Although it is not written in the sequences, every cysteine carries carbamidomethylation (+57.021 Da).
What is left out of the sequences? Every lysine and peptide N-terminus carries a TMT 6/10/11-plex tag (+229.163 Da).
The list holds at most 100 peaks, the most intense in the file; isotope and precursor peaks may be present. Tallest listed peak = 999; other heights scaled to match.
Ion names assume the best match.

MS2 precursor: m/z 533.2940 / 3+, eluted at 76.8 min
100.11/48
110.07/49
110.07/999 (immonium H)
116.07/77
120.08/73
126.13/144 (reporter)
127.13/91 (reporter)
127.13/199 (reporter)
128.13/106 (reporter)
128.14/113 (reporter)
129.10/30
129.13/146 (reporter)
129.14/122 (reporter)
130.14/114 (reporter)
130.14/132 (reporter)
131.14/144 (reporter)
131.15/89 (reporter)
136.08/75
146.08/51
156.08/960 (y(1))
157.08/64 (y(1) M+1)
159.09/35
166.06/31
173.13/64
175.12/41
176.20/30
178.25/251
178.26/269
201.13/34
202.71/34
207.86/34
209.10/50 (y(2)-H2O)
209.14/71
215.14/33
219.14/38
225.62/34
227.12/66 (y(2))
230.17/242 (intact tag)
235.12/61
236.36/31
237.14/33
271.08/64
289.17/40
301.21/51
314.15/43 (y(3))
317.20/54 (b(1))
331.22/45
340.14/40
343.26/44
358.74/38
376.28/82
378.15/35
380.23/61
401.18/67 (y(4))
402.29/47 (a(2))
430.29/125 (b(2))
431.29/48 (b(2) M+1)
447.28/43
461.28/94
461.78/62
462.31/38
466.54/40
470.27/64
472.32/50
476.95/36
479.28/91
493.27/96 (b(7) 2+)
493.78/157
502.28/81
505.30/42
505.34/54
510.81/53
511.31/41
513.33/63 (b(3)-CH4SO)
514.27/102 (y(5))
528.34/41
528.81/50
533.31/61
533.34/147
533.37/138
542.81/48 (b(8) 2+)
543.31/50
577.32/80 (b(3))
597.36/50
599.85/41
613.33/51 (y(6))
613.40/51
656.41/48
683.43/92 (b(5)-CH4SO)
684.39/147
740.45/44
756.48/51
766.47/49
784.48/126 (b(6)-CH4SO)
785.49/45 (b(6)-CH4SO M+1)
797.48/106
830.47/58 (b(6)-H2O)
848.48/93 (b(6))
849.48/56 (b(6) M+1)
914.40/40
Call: SIM(ox)LGTHVLSSAH [very high]
Mods: oxidation on M3; Chemical formula: C66[13C]4H117N18[15N]O21S; Error: +6.6 ppm; Share of listed intensity explained: 55%; Cleavages seen: 10 of 12; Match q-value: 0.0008; Source protein: Glutamyl-tRNA(Gln) amidotransferase subunit A (gatA, B8FXM3); Species: Desulfitobacterium hafniense; Measured neutral mass: 1596.860 Da; Order taken from the database: L4-T6

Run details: The analysed material came from Desulfitobacterium hafniense DCB-2. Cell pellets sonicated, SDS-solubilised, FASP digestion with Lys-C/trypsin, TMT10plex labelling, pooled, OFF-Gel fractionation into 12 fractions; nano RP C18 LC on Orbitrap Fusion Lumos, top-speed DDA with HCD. Conditions of this sample: strain: DCB-2; material: cells; extract: OFF-Gel peptide fraction; fraction: 10. Protease used: trypsin. Run on Orbitrap Fusion Lumos, fragmented with HCD.